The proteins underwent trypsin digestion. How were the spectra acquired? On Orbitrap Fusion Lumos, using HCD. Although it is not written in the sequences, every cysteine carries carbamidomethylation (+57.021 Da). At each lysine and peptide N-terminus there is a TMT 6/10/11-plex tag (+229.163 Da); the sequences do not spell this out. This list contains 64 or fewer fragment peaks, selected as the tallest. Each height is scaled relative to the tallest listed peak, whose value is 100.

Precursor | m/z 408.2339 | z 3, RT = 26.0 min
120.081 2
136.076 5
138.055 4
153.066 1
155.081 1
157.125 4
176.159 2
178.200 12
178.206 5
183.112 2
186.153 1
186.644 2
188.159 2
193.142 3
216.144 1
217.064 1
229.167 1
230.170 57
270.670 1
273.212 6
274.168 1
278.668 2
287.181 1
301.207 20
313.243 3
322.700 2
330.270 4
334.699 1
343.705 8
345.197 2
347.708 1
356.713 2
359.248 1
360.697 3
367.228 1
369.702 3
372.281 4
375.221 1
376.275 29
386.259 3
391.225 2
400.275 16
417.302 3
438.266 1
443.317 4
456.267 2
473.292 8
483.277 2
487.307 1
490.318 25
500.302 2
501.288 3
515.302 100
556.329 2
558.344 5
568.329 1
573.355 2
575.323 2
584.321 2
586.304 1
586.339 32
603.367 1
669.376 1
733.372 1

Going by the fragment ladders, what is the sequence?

A precursor at m/z 408.2339 with charge 3+ means a neutral mass of 1221.680 Da.

We read the b series from the N-terminus, starting from a proton (1.007):
b1 301.207: +300.200 = A with the terminal +229.16
b2 400.275: +99.068 = V
b3 515.302: +115.027 = D
b4 586.339: +71.037 = A
b5 733.372: +147.033 = M(+15.99)
Subtracting water and the last b ion from MH+: 471.30 = a mass that would fit K(+229.16) + N

Reading, N- to C-terminus: AVDAM[+15.9949]<gap 471.30> (unresolved stretches are given as masses).

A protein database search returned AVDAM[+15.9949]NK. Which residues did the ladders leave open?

471.30 = NK[+229.1629] (calculated 471.301)
Peptide mass: 1221.679 Da (calculated).

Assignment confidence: confident
Assigned peaks:
230.170,whole tag
273.212,a1
301.207,b1
359.248,y1-NH3
372.281,a2
376.275,y1
400.275,b2
473.292,y2-NH3
487.307,a3
490.318,y2
515.302,b3
558.344,a4
568.329,b4-H2O
573.355,y3-CH4SO
586.339,b4
669.376,b5-CH4SO
733.372,b5